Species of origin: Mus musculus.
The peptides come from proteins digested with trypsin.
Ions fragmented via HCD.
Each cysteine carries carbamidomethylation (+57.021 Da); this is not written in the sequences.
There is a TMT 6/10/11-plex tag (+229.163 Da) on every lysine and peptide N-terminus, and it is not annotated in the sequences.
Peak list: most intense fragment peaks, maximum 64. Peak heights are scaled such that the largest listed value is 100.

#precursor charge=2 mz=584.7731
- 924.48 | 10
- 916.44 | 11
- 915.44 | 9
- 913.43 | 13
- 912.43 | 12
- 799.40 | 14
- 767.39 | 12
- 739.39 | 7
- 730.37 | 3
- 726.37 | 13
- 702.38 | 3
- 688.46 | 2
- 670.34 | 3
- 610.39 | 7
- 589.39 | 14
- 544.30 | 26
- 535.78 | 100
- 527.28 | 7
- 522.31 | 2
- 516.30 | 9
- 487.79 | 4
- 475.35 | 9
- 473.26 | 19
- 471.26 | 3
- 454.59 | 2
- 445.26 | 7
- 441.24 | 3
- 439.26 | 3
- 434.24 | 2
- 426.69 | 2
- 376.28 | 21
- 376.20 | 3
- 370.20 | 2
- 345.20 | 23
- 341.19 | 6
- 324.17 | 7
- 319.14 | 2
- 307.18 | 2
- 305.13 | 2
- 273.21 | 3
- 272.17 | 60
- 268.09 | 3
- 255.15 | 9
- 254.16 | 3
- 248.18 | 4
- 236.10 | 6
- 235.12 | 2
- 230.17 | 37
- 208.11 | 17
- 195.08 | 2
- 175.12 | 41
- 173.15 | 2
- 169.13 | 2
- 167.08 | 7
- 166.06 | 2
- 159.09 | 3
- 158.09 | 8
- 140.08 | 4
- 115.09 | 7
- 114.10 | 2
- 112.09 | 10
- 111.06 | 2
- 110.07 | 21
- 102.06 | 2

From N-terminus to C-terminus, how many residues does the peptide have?
Residue count: 7.

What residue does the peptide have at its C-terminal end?
R (arginine).

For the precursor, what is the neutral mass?
Take the m/z, subtract 1.00728, multiply what remains by 2, and you get 1167.532 Da.

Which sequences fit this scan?
DQAWS[Phospho]PR 99%

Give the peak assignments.
535.78 [prec-H3PO4++] | 272.17 [y2+] | 175.12 [y1+] | 230.17 [whole tag] | 544.30 [b3+] | 345.20 [b1+] | 473.26 [b2+] | 799.40 [b5-H3PO4+] | 726.37 [y6-H3PO4+] | 112.09 [Imm-R-NH3] | 516.30 [a3+] | 255.15 [y2-NH3+] | 158.09 [y1-NH3+] | 445.26 [a2+] | 341.19 [y3-H3PO4+] | 730.37 [b4+] | 159.09 [Imm-W] | 702.38 [a4+] | 254.16 [y2-H2O+]

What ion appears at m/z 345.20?
For m/z 345.20, the assignment is b1+: the first residue (D), charge 1+.